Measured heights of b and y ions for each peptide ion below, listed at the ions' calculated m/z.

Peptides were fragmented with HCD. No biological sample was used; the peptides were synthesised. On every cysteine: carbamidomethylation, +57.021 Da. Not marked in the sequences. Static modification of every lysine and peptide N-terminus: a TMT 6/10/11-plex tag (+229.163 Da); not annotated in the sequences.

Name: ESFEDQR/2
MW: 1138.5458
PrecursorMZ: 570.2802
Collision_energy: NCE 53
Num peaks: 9
175.12 619 y1
303.18 999 y2
359.21 350 b1
418.20 20 y3
446.24 390 b2
593.31 110 b3
722.36 50 b4
781.35 10 y6
837.38 30 b5

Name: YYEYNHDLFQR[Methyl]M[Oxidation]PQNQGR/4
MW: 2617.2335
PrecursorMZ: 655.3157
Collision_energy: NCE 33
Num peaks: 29
175.12 80 y1
232.14 40 y2
350.18 90 y6 2+
393.23 100 b1
474.24 60 y4
550.26 260 b6 2+
552.94 569 y13 3+
556.30 200 b2
572.79 150 y9 2+
590.95 70 y14 3+
591.62 140 b11 3+
607.77 999 b7 2+
645.31 150 y15 3+
646.32 559 y10 2+
664.31 240 b8 2+
685.34 899 b3
699.35 300 y6
702.86 649 y11 2+
715.67 50 b14 3+
737.85 70 b9 2+
742.68 60 y17 3+
760.38 999 y12 2+
801.87 100 b10 2+
828.90 310 y13 2+
846.39 50 y7
848.40 390 b4
885.93 70 y14 2+
962.45 809 b5
967.46 60 y15 2+

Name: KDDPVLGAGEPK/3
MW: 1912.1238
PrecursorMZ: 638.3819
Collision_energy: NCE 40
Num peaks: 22
237.17 20 y2 2+
294.22 10 b1 2+
351.73 190 b2 2+
376.28 70 y1
409.24 999 b3 2+
457.77 150 b4 2+
473.33 500 y2
507.31 160 b5 2+
563.85 40 b6 2+
592.36 50 b7 2+
602.37 20 y3
627.88 20 b8 2+
656.39 20 b9 2+
659.39 90 y4
702.46 30 b2
730.43 40 y5
787.45 120 y6
817.48 110 b3
900.54 70 y7
914.53 10 b4
1013.60 20 b5
1096.66 70 y9

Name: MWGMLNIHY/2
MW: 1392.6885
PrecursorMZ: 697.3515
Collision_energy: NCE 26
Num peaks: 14
319.14 509 y2
361.21 40 b1
432.22 50 y3
546.27 30 y4
547.29 30 b2
604.31 20 b3
606.81 609 b8 2+
659.35 20 y5
735.35 160 b4
847.41 30 y7
848.44 160 b5
962.48 699 b6
1033.49 40 y8
1075.56 999 b7

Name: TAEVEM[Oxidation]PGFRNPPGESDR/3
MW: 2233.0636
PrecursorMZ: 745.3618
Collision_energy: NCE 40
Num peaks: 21
175.12 999 y1
290.15 50 y2
330.65 40 y6 2+
331.22 200 b1
377.18 280 y3
379.18 90 y7 2+
402.26 150 b2
506.22 30 y4
514.25 20 y9 2+
531.30 579 b3
563.24 80 y5
587.78 20 y10 2+
630.37 400 b4
660.29 240 y6
664.82 230 y12 2+
682.35 20 b10 2+
757.35 649 y7
759.41 589 b5
871.39 220 y8
906.44 60 b6
1030.48 10 b17 2+

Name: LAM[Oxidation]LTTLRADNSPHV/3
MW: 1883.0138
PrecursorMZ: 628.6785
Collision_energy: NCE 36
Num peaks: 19
118.09 21 y1
255.15 298 y2
343.25 330 b1
352.20 308 y3
414.29 617 b2
439.23 11 y4
504.76 32 y9 2+
553.27 96 y5
555.29 42 y10 2+
561.33 138 b3
573.35 42 b8 2+
666.38 298 b10 2+
674.41 74 b4
723.40 542 b11 2+
766.92 999 b12 2+
771.39 21 y14 2+
775.46 53 b5
815.45 42 b13 2+
1210.62 21 y11

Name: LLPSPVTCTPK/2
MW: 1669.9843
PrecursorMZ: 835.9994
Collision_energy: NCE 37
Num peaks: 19
343.25 999 b1
376.28 180 y1
456.34 719 b2
473.33 719 y2
516.29 30 y7 2+
553.39 20 b3
574.38 120 y3
608.33 20 y9 2+
640.42 110 b4
734.41 110 y4
835.45 380 y5
934.52 20 y6
937.59 20 b7
1031.58 210 y7
1097.62 30 b8
1118.61 60 y8
1198.67 50 b9
1215.66 360 y9
1328.74 60 y10

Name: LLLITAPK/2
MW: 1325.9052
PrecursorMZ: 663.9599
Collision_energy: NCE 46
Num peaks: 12
343.25 999 b1
376.28 260 y1
456.34 929 b2
473.33 909 y2
544.37 130 y3
569.42 569 b3
645.41 110 y4
682.51 180 b4
758.50 50 y5
783.55 90 b5
854.59 10 b6
871.58 20 y6

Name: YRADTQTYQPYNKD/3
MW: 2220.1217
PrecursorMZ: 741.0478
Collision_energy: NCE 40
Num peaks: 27
134.04 20 y1
275.17 50 b2 2+
368.20 779 b4 2+
393.23 40 b1
418.73 60 b5 2+
433.23 80 y5 2+
482.76 390 b6 2+
491.30 330 y2
497.26 80 y6 2+
533.28 420 b7 2+
549.33 60 b2
578.80 100 y7 2+
605.35 539 y3
614.81 340 b8 2+
620.37 30 b3
678.84 270 b9 2+
693.35 20 y9 2+
735.40 290 b4
768.41 420 y4
836.45 60 b5
865.46 999 y5
964.50 100 b6
993.52 40 y6
1065.55 140 b7
1156.58 80 y7
1228.62 80 b8
1356.67 90 b9

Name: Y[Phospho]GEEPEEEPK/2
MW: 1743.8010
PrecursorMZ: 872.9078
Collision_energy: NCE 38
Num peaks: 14
376.28 120 y1
473.33 999 y2
530.22 50 b2
602.37 100 y3
659.26 180 b3
731.41 60 y4
788.31 300 b4
860.46 10 y5
885.36 20 b5
957.51 190 y6
1014.40 60 b6
1086.55 30 y7
1143.44 80 b7
1272.49 120 b8

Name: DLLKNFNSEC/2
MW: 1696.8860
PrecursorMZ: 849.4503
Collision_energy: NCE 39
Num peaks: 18
179.05 260 y1
308.09 20 y2
345.20 999 b1
395.12 20 y3
458.28 549 b2
521.84 340 b5 2+
571.37 350 b3
595.37 150 b6 2+
652.39 380 b7 2+
695.91 120 b8 2+
760.43 120 b9 2+
928.62 30 b4
1042.67 40 b5
1127.54 50 y7
1189.73 20 b6
1240.62 30 y8
1303.78 10 b7
1353.70 30 y9